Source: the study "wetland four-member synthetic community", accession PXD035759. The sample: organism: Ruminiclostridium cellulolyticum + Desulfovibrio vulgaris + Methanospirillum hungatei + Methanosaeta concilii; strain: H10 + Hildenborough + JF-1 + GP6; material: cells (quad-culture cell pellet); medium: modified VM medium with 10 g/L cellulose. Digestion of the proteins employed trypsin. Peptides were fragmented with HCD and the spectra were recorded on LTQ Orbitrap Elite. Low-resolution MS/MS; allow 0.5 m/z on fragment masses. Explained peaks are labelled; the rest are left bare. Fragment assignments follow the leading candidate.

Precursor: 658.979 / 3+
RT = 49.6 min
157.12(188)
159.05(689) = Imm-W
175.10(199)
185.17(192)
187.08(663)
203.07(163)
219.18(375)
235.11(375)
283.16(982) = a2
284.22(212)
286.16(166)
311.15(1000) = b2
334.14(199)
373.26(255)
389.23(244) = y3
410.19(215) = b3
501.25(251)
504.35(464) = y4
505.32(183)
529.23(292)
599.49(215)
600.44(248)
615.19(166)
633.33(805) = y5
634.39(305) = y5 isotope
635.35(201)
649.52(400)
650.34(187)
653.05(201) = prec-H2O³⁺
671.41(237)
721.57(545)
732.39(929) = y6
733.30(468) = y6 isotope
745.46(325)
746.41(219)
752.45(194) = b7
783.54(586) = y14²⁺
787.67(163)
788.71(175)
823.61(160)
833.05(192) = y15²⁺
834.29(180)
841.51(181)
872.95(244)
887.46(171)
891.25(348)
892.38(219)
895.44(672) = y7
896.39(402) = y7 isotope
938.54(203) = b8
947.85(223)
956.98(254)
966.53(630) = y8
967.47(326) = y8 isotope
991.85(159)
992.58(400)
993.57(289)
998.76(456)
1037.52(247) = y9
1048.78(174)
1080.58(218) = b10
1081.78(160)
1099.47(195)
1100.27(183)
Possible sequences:
  FYVPSTGWAAYVEDQNK, 0.99
Monoisotopic mass: 1973.9159 Da | Cleavages seen: 10 of 16 | Taxon: Ruminiclostridium cellulolyticum | Residues the ladder does not order: F1-Y2, P4-G7, Q15-K17